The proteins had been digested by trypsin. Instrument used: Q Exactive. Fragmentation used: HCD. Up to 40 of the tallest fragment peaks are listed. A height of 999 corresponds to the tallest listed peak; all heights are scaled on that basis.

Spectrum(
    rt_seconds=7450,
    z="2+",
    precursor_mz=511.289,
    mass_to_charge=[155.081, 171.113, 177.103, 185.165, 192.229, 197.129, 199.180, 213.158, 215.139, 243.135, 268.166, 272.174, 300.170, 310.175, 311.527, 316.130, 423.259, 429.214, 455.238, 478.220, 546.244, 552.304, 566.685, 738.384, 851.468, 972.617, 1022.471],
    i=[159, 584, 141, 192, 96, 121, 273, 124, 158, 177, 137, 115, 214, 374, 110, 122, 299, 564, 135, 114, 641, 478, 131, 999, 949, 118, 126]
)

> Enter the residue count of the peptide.
Length: 8 residues.

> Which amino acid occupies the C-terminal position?
K = lysine.

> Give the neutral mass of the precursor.
The calculation (m/z − 1.00728) × 2 returns 1020.563 Da.

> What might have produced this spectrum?
GILWELYK
Confidence: 0.99
Other candidates: n/a

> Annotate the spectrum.
310.175 [y(2) +YK], 423.259 [y(3) +L], 552.304 [y(4) +E], 738.384 [y(5) +W], 851.468 [y(6) +L], 171.113 [b(2) +GI], 215.139 [int EL-CO], 243.135 [int EL], 272.174 [int LW-CO], 300.170 [int LW], 316.130 [int WE], 429.214 [int LWE]

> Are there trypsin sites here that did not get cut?
It has none.

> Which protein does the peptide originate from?
tetrahydrofolate synthase (folC, O67833), residues 2 to 9.

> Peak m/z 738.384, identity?
The ion observed at m/z 738.384 is y(5). It represents the last 5 residues (WELYK), charge 1+.

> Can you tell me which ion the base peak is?
Identity of m/z 738.384: y(5) - the last 5 residues (WELYK), charge 1+.